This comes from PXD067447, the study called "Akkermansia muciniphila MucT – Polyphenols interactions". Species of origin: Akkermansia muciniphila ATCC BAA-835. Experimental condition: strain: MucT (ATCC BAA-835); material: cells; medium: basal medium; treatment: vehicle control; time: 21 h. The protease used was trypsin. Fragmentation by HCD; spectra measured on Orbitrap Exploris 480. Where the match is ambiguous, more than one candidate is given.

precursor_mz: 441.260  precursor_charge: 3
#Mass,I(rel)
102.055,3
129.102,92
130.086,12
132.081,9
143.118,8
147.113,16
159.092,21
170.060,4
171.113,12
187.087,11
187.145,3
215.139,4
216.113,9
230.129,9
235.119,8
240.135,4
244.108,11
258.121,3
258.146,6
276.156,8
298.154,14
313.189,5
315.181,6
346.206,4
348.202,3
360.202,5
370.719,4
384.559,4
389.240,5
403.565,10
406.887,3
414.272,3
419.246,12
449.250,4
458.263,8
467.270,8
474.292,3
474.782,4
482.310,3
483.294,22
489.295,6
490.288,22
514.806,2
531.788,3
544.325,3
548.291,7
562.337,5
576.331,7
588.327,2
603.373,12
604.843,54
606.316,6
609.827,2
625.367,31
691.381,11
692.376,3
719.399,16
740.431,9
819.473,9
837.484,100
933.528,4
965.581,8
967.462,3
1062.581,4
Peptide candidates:
- LGWKPHITLEK [99%]
Formula: C63H100N16O15
Matched intensity: 81%
Bonds covered: 10 of 10
Residues the ladder does not order: none
Peak labels: y_1 147.113 | y_2 276.156 | y_3 389.240 | y_4 490.288 | y_5 603.373 | y_6 740.431 | y_6(2+) 370.719 | y_7 837.484 | y_7(2+) 419.246 | y_8 965.581 | y_8(2+) 483.294 | y_9(2+) 576.331 | y_9(3+) 384.559 | y_10(2+) 604.843 | y_10(3+) 403.565 | b_2 171.113 | b_6 719.399 | b_6(2+) 360.202 | b_8 933.528 | b_8(2+) 467.270 | b_10(2+) 588.327 | y_1-H2O 129.102 | y_1-NH3 130.086 | y_2-H2O 258.146 | y_7-H2O 819.473 | y_8-H2O(2+) 474.292 | y_8-NH3(2+) 474.782 | b_8-H2O(2+) 458.263 | b_9-H2O(2+) 514.806 | a_2 143.118 | int IT-CO 187.145 | int IT 215.139 | int GW-CO 216.113 | int PH 235.119 | int GW 244.108 | int WK 315.181 | int PHI 348.202 | int PHIT 449.250 | int PHITL 562.337 | int PHITLE 691.381 | immonium E 102.055 | immonium W 159.092